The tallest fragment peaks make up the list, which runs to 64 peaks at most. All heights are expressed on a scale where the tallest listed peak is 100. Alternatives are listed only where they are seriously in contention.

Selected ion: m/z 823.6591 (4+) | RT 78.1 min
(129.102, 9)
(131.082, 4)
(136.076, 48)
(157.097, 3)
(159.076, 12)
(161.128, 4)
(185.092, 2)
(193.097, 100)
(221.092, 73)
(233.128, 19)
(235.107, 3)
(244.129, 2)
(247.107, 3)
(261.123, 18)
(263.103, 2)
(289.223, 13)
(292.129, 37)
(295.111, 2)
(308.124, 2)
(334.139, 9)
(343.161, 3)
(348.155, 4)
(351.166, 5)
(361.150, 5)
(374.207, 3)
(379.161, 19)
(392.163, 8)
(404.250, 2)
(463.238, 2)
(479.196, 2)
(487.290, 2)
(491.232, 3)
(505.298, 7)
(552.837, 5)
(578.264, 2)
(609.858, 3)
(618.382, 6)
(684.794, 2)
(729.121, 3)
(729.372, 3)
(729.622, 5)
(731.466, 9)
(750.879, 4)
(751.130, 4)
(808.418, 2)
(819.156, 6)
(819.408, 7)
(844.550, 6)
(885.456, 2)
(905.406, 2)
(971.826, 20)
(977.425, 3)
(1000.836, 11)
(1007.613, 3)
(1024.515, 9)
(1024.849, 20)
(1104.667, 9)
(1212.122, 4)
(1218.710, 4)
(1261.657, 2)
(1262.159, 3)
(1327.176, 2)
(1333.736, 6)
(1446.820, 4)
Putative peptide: GYASPYMVTDSDKMEAVLENPYILITDKK
Conf.: 90%
Calculated mass: 3290.6091 Da
Bond coverage: 8 of 28
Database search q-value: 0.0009
Species: Bacillus subtilis
Residues the ladder does not order: G1-Y2, P5-Y6, T9-V17, E19-K29
Labelled peaks:
(129.102, 9) y1-18
(131.082, 4) internal-AS-28
(136.076, 48) Imm-Y
(157.097, 3) internal-SP-28
(159.076, 12) internal-AS
(161.128, 4) ?
(185.092, 2) internal-SP
(193.097, 100) a2
(221.092, 73) b2
(233.128, 19) internal-PY-28
(235.107, 3) internal-YA
(244.129, 2) internal-DK
(247.107, 3) ?
(261.123, 18) internal-PY
(263.103, 2) ?
(289.223, 13) ?
(292.129, 37) b3
(295.111, 2) internal-YM
(308.124, 2) ?
(334.139, 9) ?
(343.161, 3) ?
(348.155, 4) internal-SPY
(351.166, 5) a4
(361.150, 5) b4-18
(374.207, 3) internal-PYI
(379.161, 19) b4
(392.163, 8) internal-PYM
(404.250, 2) ?
(463.238, 2) ?
(479.196, 2) internal-SPYM
(487.290, 2) internal-PYIL
(491.232, 3) internal-PYMV
(505.298, 7) ?
(552.837, 5) ?
(578.264, 2) ?
(609.858, 3) ?
(618.382, 6) ?
(684.794, 2) ?
(729.121, 3) ?
(729.372, 3) ?
(729.622, 5) ?
(731.466, 9) ?
(750.879, 4) y26^4
(751.130, 4) y26^4 13C
(808.418, 2) y21^3
(819.156, 6) prec-18^4
(819.408, 7) prec-17^4
(844.550, 6) ?
(885.456, 2) ?
(905.406, 2) ?
(971.826, 20) y25^3
(977.425, 3) ?
(1000.836, 11) y26^3
(1007.613, 3) ?
(1024.515, 9) y27^3
(1024.849, 20) y27^3 13C
(1104.667, 9) ?
(1212.122, 4) y21^2
(1218.710, 4) ?
(1261.657, 2) y22^2
(1262.159, 3) y22^2 13C
(1327.176, 2) y23^2
(1333.736, 6) y11
(1446.820, 4) y12

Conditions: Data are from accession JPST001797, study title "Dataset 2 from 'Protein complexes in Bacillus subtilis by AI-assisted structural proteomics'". Organism of origin: Bacillus subtilis subsp. subtilis str. 168. The digestion used trypsin. The instrument was Q Exactive HF.